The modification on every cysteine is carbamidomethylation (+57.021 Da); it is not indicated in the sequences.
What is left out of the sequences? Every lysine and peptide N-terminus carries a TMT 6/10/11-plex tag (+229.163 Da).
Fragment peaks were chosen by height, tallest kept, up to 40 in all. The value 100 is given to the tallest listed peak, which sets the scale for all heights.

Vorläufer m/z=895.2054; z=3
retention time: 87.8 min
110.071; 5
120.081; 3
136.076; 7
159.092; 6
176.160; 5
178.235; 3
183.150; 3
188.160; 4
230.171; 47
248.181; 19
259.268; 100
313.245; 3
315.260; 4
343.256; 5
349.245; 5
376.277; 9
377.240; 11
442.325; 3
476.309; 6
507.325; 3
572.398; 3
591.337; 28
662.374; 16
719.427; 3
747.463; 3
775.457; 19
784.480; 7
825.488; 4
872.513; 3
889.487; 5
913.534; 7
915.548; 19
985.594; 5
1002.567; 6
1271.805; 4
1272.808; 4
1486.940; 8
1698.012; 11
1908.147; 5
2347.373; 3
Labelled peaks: 376.28 -> y1, 719.43 -> y4, 915.55 -> y6, 1272.81 -> y7, 1486.94 -> y9, 377.24 -> b1, 476.31 -> b2, 591.34 -> b3, 662.37 -> b4, 775.46 -> b5, 872.51 -> b6, 985.59 -> b7, 349.25 -> a1, 747.46 -> a5, 572.40 -> TLK internal, 784.48 -> PDTLK internal, 120.08 -> imm F, 230.17 -> intact tag
Proposed sequence: FVDALPIPDTLKPVQQSK - 99%
Modifications: only the fixed ones; Formula: C116[13C]12H210N25[15N]3O33; Mass error: +0.6 ppm; Bonds covered: 12 of 17; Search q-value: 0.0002; Observed mass: 2682.594 Da; Stretches of unproven order: P8-D9, T10-L11, P13-V14, Q15-S17

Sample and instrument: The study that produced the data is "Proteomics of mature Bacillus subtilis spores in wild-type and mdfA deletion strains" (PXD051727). Species: Bacillus subtilis PY79. The peptides result from digestion with trypsin. Spectra were acquired on Orbitrap Fusion.